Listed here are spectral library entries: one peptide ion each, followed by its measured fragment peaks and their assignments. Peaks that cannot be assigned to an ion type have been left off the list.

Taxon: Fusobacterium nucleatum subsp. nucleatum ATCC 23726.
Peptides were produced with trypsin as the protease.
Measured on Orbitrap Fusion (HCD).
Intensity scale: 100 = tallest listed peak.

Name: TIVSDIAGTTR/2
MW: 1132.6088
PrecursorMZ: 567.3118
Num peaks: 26
158.093 2 y1-NH3
159.113 2 VS-CO internal
175.119 6 y1
187.108 3 VS internal
187.144 100 a2
197.129 1 b2-H2O
215.139 32 b2
259.141 2 y2-NH3
276.167 1 y2
284.124 2 VSD-H2O internal
302.135 4 VSD internal
314.208 2 b3
316.151 2 SDI internal
360.189 2 y3-NH3
415.220 2 IVSD internal
417.209 2 y4-NH3
434.237 9 y4
488.248 3 y5-NH3
505.274 16 y5
618.358 28 y6
733.386 12 y7
802.403 3 y8-H2O
803.392 1 y8-NH3
820.417 41 y8
901.476 4 y9-H2O
919.486 53 y9
Reliability: 99%

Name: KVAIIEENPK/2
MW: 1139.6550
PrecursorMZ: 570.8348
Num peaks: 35
129.102 100 y1-H2O
130.086 7 y1-NH3
147.113 13 y1
157.134 4 AI-CO internal
185.129 6 AI internal
200.176 5 a2
210.161 6 b2-H2O
211.144 6 b2-NH3
226.155 8 y2-H2O
228.171 6 b2
243.134 7 IE internal
244.166 34 y2
281.198 4 b3-H2O
282.182 5 b3-NH3
284.197 4 VAI internal
298.213 5 AII internal
299.209 5 b3
341.183 9 y3-NH3
355.126 3 EEN-H2O internal
358.209 16 y3
372.177 5 IEE internal
373.136 5 EEN internal
384.298 5 a4
412.293 3 b4
427.256 5 AIIE internal
469.241 4 y4-H2O
470.226 3 y4-NH3
486.220 5 IEEN internal
487.253 13 y4
598.284 3 y5-H2O
616.295 14 y5
729.380 24 y6
842.464 11 y7
913.500 44 y8
1012.569 11 y9
Reliability: 99%